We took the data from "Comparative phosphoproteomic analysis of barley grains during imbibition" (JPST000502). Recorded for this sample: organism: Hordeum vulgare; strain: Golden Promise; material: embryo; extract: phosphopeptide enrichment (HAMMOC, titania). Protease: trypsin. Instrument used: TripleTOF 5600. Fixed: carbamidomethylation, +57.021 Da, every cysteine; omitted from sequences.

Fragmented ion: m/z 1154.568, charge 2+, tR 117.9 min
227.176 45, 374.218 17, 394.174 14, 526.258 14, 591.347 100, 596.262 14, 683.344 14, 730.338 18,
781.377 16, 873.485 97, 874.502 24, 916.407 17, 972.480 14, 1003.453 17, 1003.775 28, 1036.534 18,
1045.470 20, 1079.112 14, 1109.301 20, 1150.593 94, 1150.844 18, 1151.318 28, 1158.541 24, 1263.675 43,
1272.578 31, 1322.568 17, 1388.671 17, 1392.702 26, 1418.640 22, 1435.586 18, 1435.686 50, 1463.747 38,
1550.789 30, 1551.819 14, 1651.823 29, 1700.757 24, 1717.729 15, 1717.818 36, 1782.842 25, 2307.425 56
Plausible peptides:
#1 LPEWMTSAELNYPGQPYLAK, firm
Mods: none; Elemental formula: C107H158N24O31S; Theoretical neutral mass: 2307.1246 Da; Bond coverage: 10 of 19
Ion assignments: 591.347 = y5 | 873.485 = y8 | 1036.534 = y9 | 1150.593 = y10 | 1263.675 = y11 | 1392.702 = y12 | 1463.747 = y13 | 1550.789 = y14 | 1651.823 = y15 | 1782.842 = y16 | 526.258 = b4 | 916.407 = b8 | 1045.470 = b9 | 1158.541 = b10 | 1272.578 = b11 | 1717.818 = b15 | 1418.640 = b12-NH3 | 1700.757 = b15-NH3